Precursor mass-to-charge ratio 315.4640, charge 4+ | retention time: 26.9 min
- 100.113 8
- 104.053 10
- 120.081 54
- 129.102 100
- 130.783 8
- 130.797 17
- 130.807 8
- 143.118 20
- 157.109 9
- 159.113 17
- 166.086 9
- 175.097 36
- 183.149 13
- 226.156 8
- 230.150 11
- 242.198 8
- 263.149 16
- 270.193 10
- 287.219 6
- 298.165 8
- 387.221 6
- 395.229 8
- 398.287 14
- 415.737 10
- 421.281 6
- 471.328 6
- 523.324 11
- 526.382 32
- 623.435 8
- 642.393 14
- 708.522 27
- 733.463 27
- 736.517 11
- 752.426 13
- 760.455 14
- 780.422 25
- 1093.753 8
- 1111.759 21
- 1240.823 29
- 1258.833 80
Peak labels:
ion	m/z
precursor	1258.833
Imm-F	120.081
b4	526.382
a6	708.522
y6	733.463
b3	398.287
y4	523.324
b6	736.517
b2	270.193
y1	166.086
b9	1093.753
b5	623.435
a2	242.198
y3	395.229
internal IKTK	471.328
Shortlist:
  RIKKPIKTKF, 99%
Chemical formula: C60H107N17O12; Precursor mass error: -1.3 ppm; Intensity explained: 42%; From protein: Formin-like protein 3 (FMNL3, Q8IVF7); Position in protein: 560-569; Species: Homo sapiens; Observed mass: 1257.827 Da; Order not fixed by the main ion series: R1-I2, T8-K9

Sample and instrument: Sampled organism(s): Homo sapiens. The sample: material: lung tumor tissue; clinical group: non-small cell lung carcinoma; extract: MHC class I immunoprecipitation (W6/32), eluted peptides. Sample preparation did not include digestion with a protease. Acquired on orbitrap.